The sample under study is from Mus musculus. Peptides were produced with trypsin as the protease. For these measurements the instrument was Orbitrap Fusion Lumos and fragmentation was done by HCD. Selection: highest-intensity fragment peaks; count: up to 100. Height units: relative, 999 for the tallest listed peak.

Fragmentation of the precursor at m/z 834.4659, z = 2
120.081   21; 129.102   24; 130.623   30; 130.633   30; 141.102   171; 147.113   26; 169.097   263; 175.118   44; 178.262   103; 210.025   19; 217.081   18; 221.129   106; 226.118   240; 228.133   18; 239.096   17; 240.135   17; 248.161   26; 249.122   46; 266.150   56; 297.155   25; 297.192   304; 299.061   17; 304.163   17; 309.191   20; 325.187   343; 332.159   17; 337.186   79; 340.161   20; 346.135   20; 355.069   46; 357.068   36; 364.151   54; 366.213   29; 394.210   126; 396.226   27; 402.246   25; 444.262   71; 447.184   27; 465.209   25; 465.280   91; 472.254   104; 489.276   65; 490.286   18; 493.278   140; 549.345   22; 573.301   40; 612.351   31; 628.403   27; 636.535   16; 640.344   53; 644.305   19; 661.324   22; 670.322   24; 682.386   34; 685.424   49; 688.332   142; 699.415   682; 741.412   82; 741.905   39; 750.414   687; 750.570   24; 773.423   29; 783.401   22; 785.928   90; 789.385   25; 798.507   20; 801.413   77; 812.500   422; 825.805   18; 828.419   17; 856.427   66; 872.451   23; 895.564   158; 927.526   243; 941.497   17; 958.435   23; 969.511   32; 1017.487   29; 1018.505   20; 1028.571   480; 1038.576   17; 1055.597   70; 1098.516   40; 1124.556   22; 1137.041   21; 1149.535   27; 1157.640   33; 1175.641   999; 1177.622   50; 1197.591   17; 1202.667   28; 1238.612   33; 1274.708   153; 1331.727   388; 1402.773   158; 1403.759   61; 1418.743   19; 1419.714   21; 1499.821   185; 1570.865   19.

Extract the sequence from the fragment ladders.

The precursor, m/z 834.4659 with charge state 2+, has neutral mass 1666.917 Da.

y series, read from the C-terminus, beginning at water plus a proton (19.018):
y1 175.118: +156.100 = R
y3 402.246: +227.128 = a gap, perhaps A + R, or L/I + N, or Q + V
y4 489.276: +87.030 = S
y6 699.415: +210.139 = a gap, perhaps L/I + P
y7 812.500: +113.085 = L/I
y8 927.526: +115.026 = D
y9 1028.571: +101.045 = T
y10 1175.641: +147.070 = F
y11 1274.708: +99.067 = V
y12 1331.727: +57.019 = G
y13 1402.773: +71.046 = A
y14 1499.821: +97.048 = P
y15 1570.865: +71.044 = A
The last y ion falls 97.06 short of MH+, which corresponds to P

b ladder from the N-terminus, baseline proton = 1.007:
b2 169.097: +168.090 = a gap, perhaps A + P
b3 266.150: +97.053 = P
b4 337.186: +71.036 = A
b5 394.210: +57.024 = G
b6 493.278: +99.068 = V
b7 640.344: +147.066 = F
b9 856.427: +216.083 = a gap, perhaps D + T, or E + S
b10 969.511: +113.084 = L/I

Putting the steps together: PAPAGVFTDL[210.139]S[227.128]R. This is not a full sequence. Mass does not tell L from I, so L stands for either.

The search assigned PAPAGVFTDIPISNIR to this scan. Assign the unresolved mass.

PI accounts for the 210.139 gap (calc. 210.137).
NI accounts for the 227.128 gap (calc. 227.127).
The whole peptide comes to 1666.904 Da, against 1666.917 measured.

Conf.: very likely
Peak annotations: 120.081 is immonium F, 141.102 is a2, 169.097 is b2, 175.118 is y1, 217.081 is int(TD), 221.129 is int(FT-CO), 226.118 is int(PAG), 228.133 is int(NI), 240.135 is int(APA), 249.122 is int(FT), 266.150 is b3, 297.155 is int(APAG), 304.163 is int(GVF), 309.191 is a4, 325.187 is int(PAGV), 337.186 is b4, 364.151 is int(FTD), 366.213 is a5, 394.210 is b5, 402.246 is y3, 465.280 is a6, 472.254 is y4-NH3, 489.276 is y4, 493.278 is b6, 573.301 is int(PAGVFT), 612.351 is a7, 640.344 is b7, 682.386 is y6-NH3, 699.415 is y6, 741.412 is y14-H2O++, 741.905 is y14-NH3++, 750.414 is y14++, 785.928 is y15++, 812.500 is y7, 828.419 is a9, 856.427 is b9, 927.526 is y8, 969.511 is b10, 1028.571 is y9, 1157.640 is y10-H2O, 1175.641 is y10, 1274.708 is y11, 1331.727 is y12, 1402.773 is y13, 1499.821 is y14, 1570.865 is y15